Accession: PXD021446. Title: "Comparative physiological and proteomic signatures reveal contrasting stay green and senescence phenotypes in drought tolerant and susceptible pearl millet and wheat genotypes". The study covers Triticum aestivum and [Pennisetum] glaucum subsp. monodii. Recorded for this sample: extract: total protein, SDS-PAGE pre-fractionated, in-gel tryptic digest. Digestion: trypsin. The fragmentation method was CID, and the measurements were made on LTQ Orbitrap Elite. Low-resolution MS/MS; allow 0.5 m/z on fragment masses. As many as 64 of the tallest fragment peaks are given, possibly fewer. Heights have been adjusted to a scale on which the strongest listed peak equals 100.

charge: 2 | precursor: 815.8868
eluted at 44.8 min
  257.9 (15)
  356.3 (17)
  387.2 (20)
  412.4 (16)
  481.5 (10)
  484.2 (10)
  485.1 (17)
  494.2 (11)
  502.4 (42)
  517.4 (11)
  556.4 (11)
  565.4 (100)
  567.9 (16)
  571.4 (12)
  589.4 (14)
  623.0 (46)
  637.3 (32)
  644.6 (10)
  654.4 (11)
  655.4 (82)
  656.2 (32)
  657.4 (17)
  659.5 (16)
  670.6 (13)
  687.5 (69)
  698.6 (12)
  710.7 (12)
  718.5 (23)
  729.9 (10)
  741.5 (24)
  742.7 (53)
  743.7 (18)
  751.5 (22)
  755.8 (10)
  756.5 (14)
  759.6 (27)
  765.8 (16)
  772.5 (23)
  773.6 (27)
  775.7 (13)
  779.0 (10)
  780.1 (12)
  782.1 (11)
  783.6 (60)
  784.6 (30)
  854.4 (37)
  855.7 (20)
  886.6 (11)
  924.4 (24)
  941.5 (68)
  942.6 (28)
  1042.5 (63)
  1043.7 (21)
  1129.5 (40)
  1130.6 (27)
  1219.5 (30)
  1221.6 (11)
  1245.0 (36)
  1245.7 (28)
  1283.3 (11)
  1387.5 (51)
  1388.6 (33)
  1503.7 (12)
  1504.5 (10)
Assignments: {"y4": 412.4, "y6": 655.4, "y7": 783.6, "y8": 854.4, "y9": 941.5, "y10": 1042.5, "y11": 1129.5, "y11 2+": 565.4, "y12": 1245.0, "y12 2+": 623.0, "y13 2+": 687.5, "y14 2+": 751.5, "b2": 257.9, "b3": 387.2, "b4": 502.4, "b5": 589.4, "b11": 1219.5, "b13": 1387.5, "y9-NH3": 924.4, "b4-H2O": 484.2, "b4-NH3": 485.1, "b5-H2O": 571.4, "y6 13C": 656.2, "y7 13C": 784.6, "y9 13C": 942.6, "y11 13C": 1130.6, "b13 13C": 1388.6}
Peptide: [Acetyl]-SQEDSTSAQSRPAPK [0.99]
Mods: acetylation on the N-terminus
Molecular formula: C65H107N21O28
Matched intensity: 62%
Protein: Soluble inorganic pyrophosphatase (CAMPLR22A2D_LOCUS5764, A0A9R1F0U2)
Neutral mass: 1629.759 Da
Order not fixed by the main ion series: S10-R11, P12-A13, P14-K15